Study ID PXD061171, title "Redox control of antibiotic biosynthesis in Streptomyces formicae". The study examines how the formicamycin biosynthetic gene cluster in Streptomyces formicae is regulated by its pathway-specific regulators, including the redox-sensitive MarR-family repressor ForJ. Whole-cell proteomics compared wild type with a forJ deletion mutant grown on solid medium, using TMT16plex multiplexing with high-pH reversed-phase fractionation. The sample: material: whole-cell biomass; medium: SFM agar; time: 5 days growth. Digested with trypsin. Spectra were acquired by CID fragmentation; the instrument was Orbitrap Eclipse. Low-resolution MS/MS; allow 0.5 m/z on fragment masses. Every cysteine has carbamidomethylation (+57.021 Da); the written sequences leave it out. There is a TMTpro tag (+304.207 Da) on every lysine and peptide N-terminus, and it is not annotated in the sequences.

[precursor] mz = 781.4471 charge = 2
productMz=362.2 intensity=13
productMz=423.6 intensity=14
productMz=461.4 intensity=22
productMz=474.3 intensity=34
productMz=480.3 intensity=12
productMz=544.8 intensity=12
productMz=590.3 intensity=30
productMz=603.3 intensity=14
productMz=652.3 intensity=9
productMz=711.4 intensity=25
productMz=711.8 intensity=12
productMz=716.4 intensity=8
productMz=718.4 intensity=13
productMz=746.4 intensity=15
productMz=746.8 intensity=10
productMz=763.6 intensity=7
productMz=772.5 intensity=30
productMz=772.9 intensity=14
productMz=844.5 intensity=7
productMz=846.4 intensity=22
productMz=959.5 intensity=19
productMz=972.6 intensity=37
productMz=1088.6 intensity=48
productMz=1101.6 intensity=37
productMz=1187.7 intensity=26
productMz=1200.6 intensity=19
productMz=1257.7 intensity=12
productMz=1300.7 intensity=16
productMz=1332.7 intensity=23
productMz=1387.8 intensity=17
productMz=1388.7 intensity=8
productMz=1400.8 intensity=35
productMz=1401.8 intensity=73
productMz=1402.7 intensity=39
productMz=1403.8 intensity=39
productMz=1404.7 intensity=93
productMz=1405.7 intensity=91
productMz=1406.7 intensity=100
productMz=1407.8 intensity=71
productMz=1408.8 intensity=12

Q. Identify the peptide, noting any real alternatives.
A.
  GVEQQIEVLSR (prob. 99%)

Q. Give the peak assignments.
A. {"b1": 362.2, "b2": 461.4, "y4": 474.3, "b3": 590.3, "y5": 603.3, "y6": 716.4, "b4": 718.4, "precursor-H2O++": 772.5, "y7": 844.5, "b5": 846.4, "b6": 959.5, "y8": 972.6, "b7": 1088.6, "y9": 1101.6, "b8": 1187.7, "y10": 1200.6, "b9": 1300.7, "b10": 1387.8, "b10 iso1": 1388.7}

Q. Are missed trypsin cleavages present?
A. The peptide contains none.